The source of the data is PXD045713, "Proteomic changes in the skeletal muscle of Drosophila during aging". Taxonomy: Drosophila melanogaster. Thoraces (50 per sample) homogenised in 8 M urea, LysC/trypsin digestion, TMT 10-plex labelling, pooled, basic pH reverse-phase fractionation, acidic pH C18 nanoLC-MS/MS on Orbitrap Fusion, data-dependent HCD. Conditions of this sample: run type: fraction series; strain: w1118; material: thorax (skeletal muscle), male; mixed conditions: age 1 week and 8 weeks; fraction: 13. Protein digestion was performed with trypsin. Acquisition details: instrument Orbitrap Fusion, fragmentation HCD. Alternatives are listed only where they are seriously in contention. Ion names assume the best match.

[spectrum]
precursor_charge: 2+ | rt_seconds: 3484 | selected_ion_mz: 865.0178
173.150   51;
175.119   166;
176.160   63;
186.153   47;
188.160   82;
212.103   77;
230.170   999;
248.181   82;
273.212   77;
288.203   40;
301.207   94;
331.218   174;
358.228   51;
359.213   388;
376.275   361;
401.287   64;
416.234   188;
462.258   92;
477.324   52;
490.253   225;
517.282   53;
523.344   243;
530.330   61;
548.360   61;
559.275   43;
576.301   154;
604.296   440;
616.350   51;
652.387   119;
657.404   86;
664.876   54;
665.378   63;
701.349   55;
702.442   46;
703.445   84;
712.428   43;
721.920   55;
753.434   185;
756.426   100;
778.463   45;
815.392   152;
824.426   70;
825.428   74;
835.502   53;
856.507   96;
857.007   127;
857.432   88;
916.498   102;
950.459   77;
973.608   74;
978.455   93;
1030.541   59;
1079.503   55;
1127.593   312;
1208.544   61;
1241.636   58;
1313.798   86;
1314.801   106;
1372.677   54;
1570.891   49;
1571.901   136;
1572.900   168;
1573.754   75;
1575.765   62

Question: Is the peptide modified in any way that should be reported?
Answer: Yes, as follows: a TMT 6/10/11-plex tag on the N-terminus and a TMT 6/10/11-plex tag on K5.

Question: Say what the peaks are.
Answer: 175.12 -> y1 +R; 288.20 -> y2 +L; 401.29 -> y3 +L; 530.33 -> y4 +E; 756.43 -> y6 +PE; 1313.80 -> y9 +TVK[TMT6plex]; 657.40 -> y9++; 301.21 -> b1 +[TMT6plex]-A; 416.23 -> b2 +D; 517.28 -> b3 +T; 616.35 -> b4 +V; 973.61 -> b5 +K[TMT6plex]; 664.88 -> b8++ +PEE; 273.21 -> a1; 856.51 -> parent-NH3++; 230.17 -> whole tag; 665.38 -> b8++ M+1; 857.01 -> parent-NH3++ M+1; 1314.80 -> y9 M+1

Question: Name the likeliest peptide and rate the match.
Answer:
1. [TMT6plex]-ADTVK[TMT6plex]PEELLR 99%

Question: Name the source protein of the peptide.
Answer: RE20510p (tmn, Q8I0D4), residues 734 to 744; number of other genes with the same peptide: 1.

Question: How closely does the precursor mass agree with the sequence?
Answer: That is an error of +1.3 ppm, since the calculated m/z is 865.0166.